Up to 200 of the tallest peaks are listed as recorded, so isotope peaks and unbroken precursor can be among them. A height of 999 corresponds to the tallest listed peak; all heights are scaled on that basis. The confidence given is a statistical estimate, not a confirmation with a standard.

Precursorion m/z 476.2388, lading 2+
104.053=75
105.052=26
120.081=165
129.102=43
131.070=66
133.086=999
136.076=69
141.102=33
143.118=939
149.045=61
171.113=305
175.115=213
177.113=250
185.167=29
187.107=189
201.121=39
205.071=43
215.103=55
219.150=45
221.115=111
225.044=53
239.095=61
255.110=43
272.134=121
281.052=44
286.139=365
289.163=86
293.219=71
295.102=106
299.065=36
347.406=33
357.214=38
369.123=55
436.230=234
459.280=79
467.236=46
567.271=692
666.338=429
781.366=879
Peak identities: 289.163 (y(2) +NR) | 436.230 (y(3) +F) | 567.271 (y(4) +M) | 666.338 (y(5) +V) | 781.366 (y(6) +D) | 171.113 (b(2) +GL) | 286.139 (b(3) +D) | 272.134 (y(2)-NH3) | 143.118 (a(2)) | 467.236 (precursor-H2O++) | 187.107 (internal DV-CO) | 215.103 (internal DV) | 104.053 (imm M) | 120.081 (imm F)
Match: GLDVMFNR
Assignment confidence: 99%
Alternatives: nothing close
Mods: none
Error: -1.4 ppm
Intensity explained: 63%
Measured neutral mass: 950.463 Da

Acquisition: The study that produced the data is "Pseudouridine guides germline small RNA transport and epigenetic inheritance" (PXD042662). The sample comes from Arabidopsis thaliana. Experimental condition: extract: anti-GFP immunoprecipitation. Digestion protease: trypsin. Spectra were acquired on Orbitrap Exploris 480.